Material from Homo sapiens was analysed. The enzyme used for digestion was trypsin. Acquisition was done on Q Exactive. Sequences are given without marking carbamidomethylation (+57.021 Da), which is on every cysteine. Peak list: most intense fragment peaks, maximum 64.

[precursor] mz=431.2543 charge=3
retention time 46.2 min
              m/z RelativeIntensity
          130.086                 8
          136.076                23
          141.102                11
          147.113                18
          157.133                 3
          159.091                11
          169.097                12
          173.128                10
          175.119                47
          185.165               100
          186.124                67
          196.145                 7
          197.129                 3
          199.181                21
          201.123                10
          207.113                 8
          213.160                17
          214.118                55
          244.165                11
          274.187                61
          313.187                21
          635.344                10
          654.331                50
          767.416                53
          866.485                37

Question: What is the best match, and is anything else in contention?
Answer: LVNVVLGAHN[Deamidated]VR - almost certain

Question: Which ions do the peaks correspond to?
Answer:
  185.17 a_2
  186.12 int VN-CO
  274.19 y_2
  214.12 int VN
  767.42 y_7
  654.33 y_6
  175.12 y_1
  866.49 y_8
  313.19 int VNV
  213.16 b_2

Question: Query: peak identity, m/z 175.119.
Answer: What appears at m/z 175.119 is y_1, namely the last residue (R), charge 1+.

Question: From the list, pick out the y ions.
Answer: y1, y2, y6, y7 and y8.

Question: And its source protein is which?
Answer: Myeloblastin (PRTN3, P24158), residues 80 to 91.

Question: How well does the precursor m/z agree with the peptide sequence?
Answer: theoretical_mz=431.2542; error=+0.2 ppm.